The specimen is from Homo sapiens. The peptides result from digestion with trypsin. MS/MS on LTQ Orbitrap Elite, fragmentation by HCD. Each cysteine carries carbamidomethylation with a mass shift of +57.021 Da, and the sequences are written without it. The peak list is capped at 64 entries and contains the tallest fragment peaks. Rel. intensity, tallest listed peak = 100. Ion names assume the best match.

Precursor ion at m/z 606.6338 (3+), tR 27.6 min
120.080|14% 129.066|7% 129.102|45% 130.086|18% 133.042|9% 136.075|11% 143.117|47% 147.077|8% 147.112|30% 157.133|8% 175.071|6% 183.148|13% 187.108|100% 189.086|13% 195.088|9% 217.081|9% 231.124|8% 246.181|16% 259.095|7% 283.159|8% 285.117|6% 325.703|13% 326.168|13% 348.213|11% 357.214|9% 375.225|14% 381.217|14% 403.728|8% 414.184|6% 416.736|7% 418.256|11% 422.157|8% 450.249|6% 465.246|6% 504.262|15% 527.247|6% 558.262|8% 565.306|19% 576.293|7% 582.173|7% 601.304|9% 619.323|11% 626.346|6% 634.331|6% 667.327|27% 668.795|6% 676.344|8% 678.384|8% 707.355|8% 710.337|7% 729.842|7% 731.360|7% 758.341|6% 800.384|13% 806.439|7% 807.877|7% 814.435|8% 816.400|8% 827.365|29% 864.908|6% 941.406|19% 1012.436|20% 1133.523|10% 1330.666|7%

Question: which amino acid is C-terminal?
Lysine (K)

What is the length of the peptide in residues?
It contains 15 residues.

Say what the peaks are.
y1 +K = 147.11, y2 +V = 246.18, y3 +E = 375.23, y4 +E = 504.26, y5 +Y = 667.33, y6 +C = 827.37, y6(2+) = 414.18, y7 +N = 941.41, y8 +A = 1012.44, b5 = 565.31, b5(2+) = 283.16, b6 +L = 678.38, b7 +Q = 806.44, b7(2+) = 403.73, b10(2+) +ANC = 576.29, y1-H2O = 129.10, y1-NH3 = 130.09, y3-H2O = 357.21, b4-H2O = 418.26, a2 = 143.12, int(YEE) = 422.16, C(cam) immonium = 133.04, Y immonium = 136.08

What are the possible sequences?
GIKHELQANCYEEVK
Confidence in the match: high

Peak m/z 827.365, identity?
What appears at m/z 827.365 is y6, namely the last 6 residues (CYEEVK), charge 1+.

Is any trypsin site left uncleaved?
The chain stayed uncut after K3, which makes 1.

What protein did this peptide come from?
Cofilin-1 (CFL1, P23528), residues 130 to 144.